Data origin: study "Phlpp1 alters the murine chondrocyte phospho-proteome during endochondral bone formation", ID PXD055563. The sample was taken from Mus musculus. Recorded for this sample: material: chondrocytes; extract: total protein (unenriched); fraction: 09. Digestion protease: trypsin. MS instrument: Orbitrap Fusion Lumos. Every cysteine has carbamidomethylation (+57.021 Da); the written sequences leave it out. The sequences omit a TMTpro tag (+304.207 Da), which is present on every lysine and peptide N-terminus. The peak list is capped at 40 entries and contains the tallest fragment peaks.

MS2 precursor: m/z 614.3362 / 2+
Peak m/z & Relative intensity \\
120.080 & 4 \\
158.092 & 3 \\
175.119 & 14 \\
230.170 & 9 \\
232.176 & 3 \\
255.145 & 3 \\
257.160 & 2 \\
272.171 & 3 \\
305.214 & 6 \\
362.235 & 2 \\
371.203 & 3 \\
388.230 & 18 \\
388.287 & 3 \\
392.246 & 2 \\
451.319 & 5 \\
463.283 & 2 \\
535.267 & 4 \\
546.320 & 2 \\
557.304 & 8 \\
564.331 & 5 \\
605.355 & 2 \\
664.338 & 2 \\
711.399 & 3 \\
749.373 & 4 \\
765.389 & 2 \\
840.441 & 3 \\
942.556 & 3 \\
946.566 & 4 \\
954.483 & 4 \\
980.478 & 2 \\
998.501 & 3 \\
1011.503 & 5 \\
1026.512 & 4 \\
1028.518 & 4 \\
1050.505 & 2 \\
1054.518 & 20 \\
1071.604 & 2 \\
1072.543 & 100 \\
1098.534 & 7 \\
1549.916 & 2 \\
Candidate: GTTFEGGVR
Confidence: 99%
Not ruled out: none found
Modifications: only the fixed ones; Molecular formula: C47[13C]7H87N13[15N]2O17; Theoretical neutral mass: 1226.6580 Da; Error: -0.1 ppm; Share of listed intensity explained: 27%; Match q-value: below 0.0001; Organism: Mus musculus; Observed mass: 1226.658 Da
Assigned peaks: 120.080 immonium F, 158.092 y1-17, 175.119 y1, 257.160 y2-17, 305.214 tag ion, 362.235 b1, 371.203 y4-17, 388.230 y4, 463.283 b2, 546.320 b3-18, 564.331 b3, 664.338 y6, 711.399 b4, 765.389 y7, 840.441 b5, 954.483 b7